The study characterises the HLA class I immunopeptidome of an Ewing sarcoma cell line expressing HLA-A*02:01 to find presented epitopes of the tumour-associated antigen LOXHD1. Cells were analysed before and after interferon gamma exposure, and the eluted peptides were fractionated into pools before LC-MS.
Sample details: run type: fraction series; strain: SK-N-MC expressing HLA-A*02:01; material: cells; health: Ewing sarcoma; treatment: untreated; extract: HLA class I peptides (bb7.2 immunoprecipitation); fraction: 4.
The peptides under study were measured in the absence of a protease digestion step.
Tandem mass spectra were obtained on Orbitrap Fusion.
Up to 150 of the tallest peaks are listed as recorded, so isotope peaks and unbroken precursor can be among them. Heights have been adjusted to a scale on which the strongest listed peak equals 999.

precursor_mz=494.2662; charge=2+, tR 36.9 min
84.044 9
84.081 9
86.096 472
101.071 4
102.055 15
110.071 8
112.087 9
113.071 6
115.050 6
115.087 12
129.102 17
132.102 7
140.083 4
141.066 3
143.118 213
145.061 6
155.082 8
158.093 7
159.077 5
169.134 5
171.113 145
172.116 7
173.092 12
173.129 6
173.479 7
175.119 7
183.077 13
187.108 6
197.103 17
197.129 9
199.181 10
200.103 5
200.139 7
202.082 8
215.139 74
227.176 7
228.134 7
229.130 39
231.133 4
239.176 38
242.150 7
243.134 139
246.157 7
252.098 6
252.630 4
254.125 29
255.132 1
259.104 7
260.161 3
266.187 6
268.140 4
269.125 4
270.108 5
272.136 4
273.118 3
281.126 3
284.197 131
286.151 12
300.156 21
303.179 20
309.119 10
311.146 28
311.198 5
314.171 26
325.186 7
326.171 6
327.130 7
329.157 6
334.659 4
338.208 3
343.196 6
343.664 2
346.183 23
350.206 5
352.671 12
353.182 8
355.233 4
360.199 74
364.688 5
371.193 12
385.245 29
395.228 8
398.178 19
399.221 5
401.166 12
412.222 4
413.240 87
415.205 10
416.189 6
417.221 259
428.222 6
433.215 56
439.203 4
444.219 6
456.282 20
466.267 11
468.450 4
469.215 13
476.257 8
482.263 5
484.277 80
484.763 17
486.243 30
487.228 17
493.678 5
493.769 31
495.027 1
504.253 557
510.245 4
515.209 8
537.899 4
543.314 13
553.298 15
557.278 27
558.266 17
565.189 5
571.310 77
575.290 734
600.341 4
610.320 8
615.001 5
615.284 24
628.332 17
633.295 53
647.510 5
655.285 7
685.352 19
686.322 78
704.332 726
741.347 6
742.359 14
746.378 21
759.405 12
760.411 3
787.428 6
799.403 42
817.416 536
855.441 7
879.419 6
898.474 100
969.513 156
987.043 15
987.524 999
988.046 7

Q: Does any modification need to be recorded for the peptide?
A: No, none to report.

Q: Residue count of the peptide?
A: 11 residues in total.

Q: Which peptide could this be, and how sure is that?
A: GLLEASGGGRA [0.99]

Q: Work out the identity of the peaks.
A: prec 987.52, y7 575.29, y8 704.33, y6 504.25, y9 817.42, Imm-L/I 86.10, y5 417.22, a2 143.12, b2 171.11, int LE 243.13, b3 284.20, b10 898.47, b4 413.24, b5 484.28, y8-H2O 686.32, b6 571.31, int LE-CO 215.14, y4 360.20, y9-H2O 799.40, y2-NH3 229.13, y6-H2O 486.24, a4 385.25, y7-H2O 557.28, int LEA 314.17, y3 303.18, a5 456.28, b8 685.35, y7-NH3 558.27, y6-NH3 487.23, b7 628.33, Imm-E 102.06, b6-H2O 553.30, a6 543.31, y3-NH3 286.15, y8^2+ 352.67, b5-H2O 466.27, int LL-CO 199.18, Imm-R-NH3 112.09, Imm-E-H2O 84.04, b4-H2O 395.23, b7-H2O 610.32, int SGG 202.08, b2 M+1 172.12, int LL 227.18, int SGGG 259.10, y2 246.16, int GG 115.05, b3-H2O 266.19, int SG 145.06, int AS 159.08, y6^2+ 252.63, int ASGG 273.12, int AS-H2O 141.07, y8-H2O^2+ 343.66

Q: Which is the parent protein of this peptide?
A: Endoplasmic reticulum lectin 1 (ERLEC1, Q96DZ1), residues 23 to 33.

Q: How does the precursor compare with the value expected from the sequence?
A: m/z calculated: 494.2645. Resulting error: +3.4 ppm.